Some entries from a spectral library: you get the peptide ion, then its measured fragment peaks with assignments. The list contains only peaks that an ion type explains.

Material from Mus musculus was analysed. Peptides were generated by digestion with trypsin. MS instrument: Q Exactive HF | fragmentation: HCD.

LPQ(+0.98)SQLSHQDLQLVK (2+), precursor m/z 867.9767
{110.072, 448}[immonium H] {129.102, 392}[y1-H2O] {130.087, 188}[y1-NH3] {147.113, 311}[y1]
{183.149, 612}[a2] {211.144, 626}[b2] {340.187, 1000}[b3] {409.208, 300}[b4-H2O]
{427.219, 201}[b4] {555.278, 238}[b5] {668.362, 217}[b6] {737.384, 338}[b7-H2O]
{755.395, 347}[b7]
Probability correct: 90%
Also possible: PLQ(+0.98)SQLSHQDLQLVK, probability 10%

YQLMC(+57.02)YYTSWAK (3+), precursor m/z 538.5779
{129.103, 102}[y1-H2O] {130.087, 59}[y1-NH3] {133.043, 78}[immonium C(cam)] {136.076, 1000}[immonium Y]
{147.113, 92}[y1] {159.092, 173}[immonium W] {218.150, 106}[y2] {274.119, 36}[b2-H2O]
{275.103, 35}[b2-NH3] {292.079, 32}[int. MC(+57.02)] {292.129, 232}[b2] {296.107, 64}[int. C(+57.02)Y-CO]
{324.101, 26}[int. C(+57.02)Y] {357.156, 48}[int. TSW-H2O] {375.167, 27}[int. TSW] {404.230, 76}[y3]
{405.163, 22}[int. LMC(+57.02)] {405.214, 144}[b3] {491.262, 67}[y4] {592.310, 149}[y5]
{755.374, 56}[y6]
Probability correct: 99%